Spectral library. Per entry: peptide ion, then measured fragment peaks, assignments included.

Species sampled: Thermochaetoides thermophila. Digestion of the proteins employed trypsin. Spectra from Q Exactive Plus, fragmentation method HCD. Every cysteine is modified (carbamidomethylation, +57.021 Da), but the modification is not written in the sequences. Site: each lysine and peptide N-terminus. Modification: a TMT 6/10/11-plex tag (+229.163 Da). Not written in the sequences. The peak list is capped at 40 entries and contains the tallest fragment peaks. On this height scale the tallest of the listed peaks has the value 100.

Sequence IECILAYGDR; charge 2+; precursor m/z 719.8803
x=120.080 | height=22
x=136.075 | height=28 | label=Y immonium
x=169.133 | height=18
x=173.464 | height=45
x=175.118 | height=91 | label=y1+
x=183.112 | height=45
x=197.128 | height=23
x=230.169 | height=81 | label=cleaved tag
x=248.180 | height=33
x=296.196 | height=16
x=315.258 | height=23 | label=a1+
x=330.180 | height=23
x=343.253 | height=28 | label=b1+
x=376.274 | height=68
x=379.231 | height=20
x=472.294 | height=28 | label=b2+
x=473.327 | height=18
x=475.341 | height=29
x=493.202 | height=18 | label=y4-NH3+
x=526.300 | height=18
x=562.374 | height=100
x=632.325 | height=29 | label=b3+
x=675.457 | height=50
x=708.406 | height=13
x=710.878 | height=16 | label=precursor-H2O++
x=745.412 | height=49 | label=b4+
x=803.516 | height=20
x=858.494 | height=38 | label=b5+
x=929.531 | height=62 | label=b6+
x=967.464 | height=31 | label=y8+
x=1092.591 | height=18 | label=b7+
x=1096.505 | height=58 | label=y9+
x=1209.593 | height=23
x=1264.637 | height=43 | label=b9+
x=1266.617 | height=13
x=1280.620 | height=17
x=1281.629 | height=68
x=1282.630 | height=76
x=1283.639 | height=81
x=1284.636 | height=88
Match confidence: near certain, 99%

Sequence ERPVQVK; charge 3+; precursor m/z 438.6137
x=110.071 | height=50
x=146.060 | height=10
x=158.060 | height=10
x=169.133 | height=9
x=213.097 | height=13
x=230.170 | height=44 | label=cleaved tag
x=248.180 | height=9
x=258.160 | height=11 | label=b2++
x=298.172 | height=11 | label=b3-NH3++
x=333.710 | height=9
x=359.211 | height=9 | label=b1+
x=376.274 | height=42 | label=y1+
x=416.234 | height=11
x=429.265 | height=18
x=430.294 | height=19
x=431.917 | height=14
x=443.790 | height=18
x=444.292 | height=46
x=473.292 | height=9
x=475.343 | height=36 | label=y2+
x=478.788 | height=22
x=498.286 | height=51 | label=b2-NH3+
x=530.312 | height=12
x=542.836 | height=11
x=543.334 | height=24
x=550.332 | height=38
x=570.347 | height=8
x=571.345 | height=11
x=578.356 | height=27
x=578.855 | height=91
x=580.359 | height=100
x=586.375 | height=24 | label=y3-NH3+
x=603.402 | height=28 | label=y3+
x=633.375 | height=17
x=694.406 | height=17 | label=b4-NH3+
x=799.523 | height=15 | label=y5+
x=822.463 | height=9 | label=b5-NH3+
x=999.576 | height=12
x=1003.594 | height=10
x=1005.594 | height=10
Match confidence: near certain, 99%